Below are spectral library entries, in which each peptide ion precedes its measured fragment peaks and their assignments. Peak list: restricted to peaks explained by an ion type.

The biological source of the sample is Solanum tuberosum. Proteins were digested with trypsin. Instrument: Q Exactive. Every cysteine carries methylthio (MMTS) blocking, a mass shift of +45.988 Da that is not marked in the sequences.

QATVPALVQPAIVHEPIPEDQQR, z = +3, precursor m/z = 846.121
[
mz 102.055 | intensity 186 | id imm E,
mz 110.072 | intensity 399 | id imm H,
mz 172.106 | intensity 345 | id a2,
mz 182.094 | intensity 173 | id b2-H2O,
mz 200.106 | intensity 784 | id b2,
mz 228.136 | intensity 216 | id int. VQ,
mz 282.179 | intensity 802 | id int. PAL,
mz 301.152 | intensity 487 | id b3,
mz 381.248 | intensity 418 | id int. VPAL,
mz 431.237 | intensity 438 | id y3,
mz 509.309 | intensity 386 | id int. PALVQ,
mz 546.264 | intensity 130 | id y4,
mz 647.353 | intensity 133 | id int. PAIVHE,
mz 772.357 | intensity 465 | id y6,
mz 814.925 | intensity 312 | id y14 2+,
mz 870.441 | intensity 224 | id y15-NH3 2+,
mz 982.495 | intensity 999 | id y8,
mz 1069.075 | intensity 742 | id y19 2+,
mz 1111.536 | intensity 256 | id y9,
mz 1248.597 | intensity 320 | id y10,
mz 1347.665 | intensity 192 | id y11,
mz 1628.841 | intensity 338 | id y14
]
Reliability: 99%

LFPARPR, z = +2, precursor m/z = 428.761
[
mz 112.088 | intensity 94 | id imm R-NH3,
mz 120.082 | intensity 999 | id imm F,
mz 158.091 | intensity 46 | id y1-NH3,
mz 175.120 | intensity 310 | id y1,
mz 233.165 | intensity 645 | id a2,
mz 255.146 | intensity 44 | id y2-NH3,
mz 261.160 | intensity 73 | id b2,
mz 272.172 | intensity 141 | id y2,
mz 290.172 | intensity 197 | id y5-NH3 2+,
mz 298.686 | intensity 819 | id y5 2+,
mz 325.199 | intensity 96 | id int. PAR,
mz 372.220 | intensity 238 | id y6 2+,
mz 482.283 | intensity 130 | id y4-NH3,
mz 499.310 | intensity 60 | id y4,
mz 579.337 | intensity 443 | id y5-NH3,
mz 596.363 | intensity 889 | id y5,
mz 726.407 | intensity 35 | id y6-NH3,
mz 743.428 | intensity 55 | id y6
]
Reliability: 98%

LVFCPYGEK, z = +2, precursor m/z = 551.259
[
mz 102.056 | intensity 29 | id imm E,
mz 120.082 | intensity 378 | id imm F,
mz 129.102 | intensity 170 | id y1-H2O,
mz 136.077 | intensity 99 | id imm Y,
mz 147.115 | intensity 94 | id y1,
mz 185.163 | intensity 999 | id a2,
mz 213.156 | intensity 299 | id b2,
mz 258.145 | intensity 33 | id y2-H2O,
mz 276.153 | intensity 33 | id y2,
mz 318.146 | intensity 62 | id int. PYG,
mz 333.177 | intensity 210 | id y3,
mz 350.135 | intensity 18 | id int. YGE,
mz 394.127 | intensity 16 | id int. FCP,
mz 447.188 | intensity 123 | id int. PYGE,
mz 467.139 | intensity 21 | id int. CPYG,
mz 496.243 | intensity 73 | id y4,
mz 575.287 | intensity 41 | id y5-H2O,
mz 593.293 | intensity 482 | id y5,
mz 724.273 | intensity 20 | id y6-H2O,
mz 742.288 | intensity 156 | id y6,
mz 889.357 | intensity 304 | id y7,
mz 988.429 | intensity 35 | id y8
]
Reliability: 99%

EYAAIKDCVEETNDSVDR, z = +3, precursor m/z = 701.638
[
mz 102.056 | intensity 627 | id a1,
mz 136.077 | intensity 433 | id imm Y,
mz 175.118 | intensity 588 | id y1,
mz 231.098 | intensity 999 | id int. ET,
mz 244.129 | intensity 126 | id int. KD,
mz 265.116 | intensity 788 | id a2,
mz 272.139 | intensity 118 | id y2-H2O,
mz 275.104 | intensity 126 | id b2-H2O,
mz 290.146 | intensity 193 | id y2,
mz 293.114 | intensity 178 | id b2,
mz 346.140 | intensity 436 | id b3-H2O,
mz 389.210 | intensity 153 | id y3,
mz 417.177 | intensity 376 | id b4-H2O,
mz 435.189 | intensity 94 | id b4,
mz 476.247 | intensity 649 | id y4,
mz 492.191 | intensity 116 | id int. KDCV,
mz 530.261 | intensity 119 | id b5-H2O,
mz 591.273 | intensity 387 | id y5,
mz 688.287 | intensity 106 | id y6-NH3,
mz 705.315 | intensity 416 | id y6,
mz 773.382 | intensity 126 | id b7-H2O,
mz 806.363 | intensity 414 | id y7,
mz 917.388 | intensity 108 | id y8-H2O,
mz 922.375 | intensity 120 | id b8-H2O,
mz 935.406 | intensity 234 | id y8,
mz 1064.450 | intensity 180 | id y9
]
Reliability: 99%